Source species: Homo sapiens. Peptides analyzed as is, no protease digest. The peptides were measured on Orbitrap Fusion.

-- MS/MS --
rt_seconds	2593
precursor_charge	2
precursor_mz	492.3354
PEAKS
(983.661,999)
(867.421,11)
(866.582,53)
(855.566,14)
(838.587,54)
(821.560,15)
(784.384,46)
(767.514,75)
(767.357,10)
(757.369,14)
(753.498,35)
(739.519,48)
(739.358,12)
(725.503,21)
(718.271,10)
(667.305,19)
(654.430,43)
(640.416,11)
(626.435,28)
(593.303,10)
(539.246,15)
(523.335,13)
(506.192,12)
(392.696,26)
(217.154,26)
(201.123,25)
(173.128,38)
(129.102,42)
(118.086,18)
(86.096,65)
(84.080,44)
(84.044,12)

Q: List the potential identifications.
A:
- KQGKVIIVV - secure

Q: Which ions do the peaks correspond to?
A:
y1: 118.086
y2: 217.154
y8: 855.566
b6: 654.430
b7: 767.514
b8: 866.582
b5-H2O: 523.335
a6: 626.435
a7: 739.519
a8: 838.587
parent: 983.661
immonium Q-NH3: 84.044
immonium K-NH3: 84.080
immonium L/I: 86.096

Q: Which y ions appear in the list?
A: y1, y2 and y8.

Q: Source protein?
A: Trifunctional enzyme subunit alpha, mitochondrial (HADHA, P40939), residues 531 to 539.

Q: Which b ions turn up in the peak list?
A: b6, b7 and b8.